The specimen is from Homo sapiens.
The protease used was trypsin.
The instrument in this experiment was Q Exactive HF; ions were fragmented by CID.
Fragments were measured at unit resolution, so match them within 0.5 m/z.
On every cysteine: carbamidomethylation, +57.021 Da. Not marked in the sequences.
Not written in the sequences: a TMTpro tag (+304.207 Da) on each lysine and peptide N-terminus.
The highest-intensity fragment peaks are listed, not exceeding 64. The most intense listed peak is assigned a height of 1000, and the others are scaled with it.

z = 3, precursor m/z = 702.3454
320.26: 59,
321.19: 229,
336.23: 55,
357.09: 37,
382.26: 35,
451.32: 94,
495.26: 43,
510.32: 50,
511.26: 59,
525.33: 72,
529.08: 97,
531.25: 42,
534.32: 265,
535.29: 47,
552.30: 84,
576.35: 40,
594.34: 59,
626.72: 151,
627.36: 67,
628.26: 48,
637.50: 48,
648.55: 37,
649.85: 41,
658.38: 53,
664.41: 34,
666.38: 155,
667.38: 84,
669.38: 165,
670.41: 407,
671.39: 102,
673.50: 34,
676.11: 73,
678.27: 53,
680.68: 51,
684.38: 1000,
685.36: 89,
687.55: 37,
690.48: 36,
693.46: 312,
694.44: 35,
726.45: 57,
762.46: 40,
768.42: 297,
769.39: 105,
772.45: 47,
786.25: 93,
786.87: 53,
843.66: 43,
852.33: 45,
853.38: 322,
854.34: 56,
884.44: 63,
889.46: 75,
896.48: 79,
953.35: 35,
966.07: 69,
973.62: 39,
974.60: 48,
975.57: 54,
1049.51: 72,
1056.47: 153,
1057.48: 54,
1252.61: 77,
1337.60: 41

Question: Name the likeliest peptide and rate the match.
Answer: DSSVCPVCQPHPVYR
Assignment confidence: 0.99
Runners-up: none found

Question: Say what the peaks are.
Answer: 320.26 [y2-H2O] | 321.19 [y2-NH3] | 336.23 [y5 2+] | 525.33 [b7 2+] | 529.08 [y8 2+] | 534.32 [y4] | 535.29 [y4 M+1] | 576.35 [b3-H2O] | 594.34 [b3] | 626.72 [y10 2+] | 669.38 [b9 2+] | 671.39 [y5] | 693.46 [b4] | 694.44 [b4 M+1] | 768.42 [y6] | 769.39 [y6 M+1] | 786.25 [b11 2+] | 853.38 [b5] | 854.34 [b5 M+1] | 884.44 [b13 2+] | 896.48 [y7] | 966.07 [b14 2+] | 1049.51 [b7] | 1056.47 [y8] | 1057.48 [y8 M+1] | 1252.61 [y10] | 1337.60 [b9]

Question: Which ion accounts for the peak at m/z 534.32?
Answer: That's y4 at m/z 534.32, in other words the last 4 residues (PVYR), charge 1+.

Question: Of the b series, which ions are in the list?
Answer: b3, b4, b5, b7, b9, b11, b13 and b14.